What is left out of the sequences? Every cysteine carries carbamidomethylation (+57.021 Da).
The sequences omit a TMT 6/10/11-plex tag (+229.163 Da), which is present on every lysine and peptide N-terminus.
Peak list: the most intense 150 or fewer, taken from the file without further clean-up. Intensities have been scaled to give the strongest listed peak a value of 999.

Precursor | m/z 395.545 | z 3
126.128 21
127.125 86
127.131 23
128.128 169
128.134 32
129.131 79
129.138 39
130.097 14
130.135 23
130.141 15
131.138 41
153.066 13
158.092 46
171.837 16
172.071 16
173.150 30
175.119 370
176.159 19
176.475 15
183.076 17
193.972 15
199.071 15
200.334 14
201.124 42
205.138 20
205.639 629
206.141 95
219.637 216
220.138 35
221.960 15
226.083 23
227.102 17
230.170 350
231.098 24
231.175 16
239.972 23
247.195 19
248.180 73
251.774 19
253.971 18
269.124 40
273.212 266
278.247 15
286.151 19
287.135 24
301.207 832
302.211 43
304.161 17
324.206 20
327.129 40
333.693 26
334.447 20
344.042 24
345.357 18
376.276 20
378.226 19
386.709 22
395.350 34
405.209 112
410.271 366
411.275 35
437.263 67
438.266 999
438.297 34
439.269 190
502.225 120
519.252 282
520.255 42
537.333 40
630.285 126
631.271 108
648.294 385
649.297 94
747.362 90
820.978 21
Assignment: AHVENTER
Posterior probability: 0.99
Alternative assignments: n/a
Modified residues: only the fixed ones
Formula: C46[13C]4H82N15[15N]O17
Matched intensity: 79%
Backbone bonds with an ion: 7 of 7
Identified fragments: reporter ion at 126.128 | reporter ion at 127.125 | reporter ion at 127.131 | reporter ion at 128.128 | reporter ion at 128.134 | reporter ion at 129.131 | reporter ion at 129.138 | reporter ion at 130.135 | reporter ion at 130.141 | reporter ion at 131.138 | y1-NH3 at 158.092 | y1 at 175.119 | b2(2+) at 219.637 | b2(2+) M+1 at 220.138 | intact tag at 230.170 | internal TE at 231.098 | intact tag M+1 at 231.175 | a1 at 273.212 | y2-H2O at 286.151 | y2-NH3 at 287.135 | b1 at 301.207 | b1 M+1 at 302.211 | y2 at 304.161 | b4(2+) at 333.693 | y3 at 405.209 | a2 at 410.271 | a2 M+1 at 411.275 | b2 at 438.266 | b2 M+1 at 439.269 | y4-NH3 at 502.225 | y4 at 519.252 | y4 M+1 at 520.255 | b3 at 537.333 | y5-H2O at 630.285 | y5-NH3 at 631.271 | y5 at 648.294 | y5 M+1 at 649.297 | y6 at 747.362

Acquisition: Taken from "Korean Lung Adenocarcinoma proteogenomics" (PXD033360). Sample from Homo sapiens. Conditions of this sample: material: lung tissue; clinical group: never-smoker lung adenocarcinoma without EGFR or ALK alteration; extract: tryptic peptides, high-pH reversed-phase fraction, global proteome; fraction: 10. The proteins underwent trypsin digestion. Spectra were recorded on Q Exactive using HCD fragmentation.